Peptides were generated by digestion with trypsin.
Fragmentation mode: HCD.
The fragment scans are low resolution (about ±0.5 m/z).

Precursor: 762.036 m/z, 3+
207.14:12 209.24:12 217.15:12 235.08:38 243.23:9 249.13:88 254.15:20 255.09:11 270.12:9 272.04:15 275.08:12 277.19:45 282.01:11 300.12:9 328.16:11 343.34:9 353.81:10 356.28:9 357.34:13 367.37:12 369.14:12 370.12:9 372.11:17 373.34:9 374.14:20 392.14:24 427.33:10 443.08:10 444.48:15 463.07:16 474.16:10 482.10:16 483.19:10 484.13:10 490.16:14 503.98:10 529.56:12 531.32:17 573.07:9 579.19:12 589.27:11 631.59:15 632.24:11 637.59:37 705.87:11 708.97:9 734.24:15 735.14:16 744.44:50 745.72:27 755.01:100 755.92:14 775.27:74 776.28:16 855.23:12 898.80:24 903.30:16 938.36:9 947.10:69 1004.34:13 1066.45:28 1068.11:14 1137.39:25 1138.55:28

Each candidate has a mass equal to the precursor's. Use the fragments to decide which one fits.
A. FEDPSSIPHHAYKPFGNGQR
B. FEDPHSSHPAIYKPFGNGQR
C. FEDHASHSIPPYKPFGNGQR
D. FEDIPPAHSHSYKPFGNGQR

A, that is, FEDPSSIPHHAYKPFGNGQR. b and y ions with a match: 15 for A, 12 for B, 11 for C and 10 for D.

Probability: 0.99
Annotated peaks: y4 = 474.16 | y5 = 531.32 | y7 = 775.27 | y8 = 903.30 | y9 = 1066.45 | y10 = 1137.39 | y11^2 = 637.59 | y13^2 = 755.01 | y17^2 = 947.10 | y18^2 = 1004.34 | b2 = 277.19 | b3 = 392.14 | a2 = 249.13 | b8-H2O or y15^2 = 855.23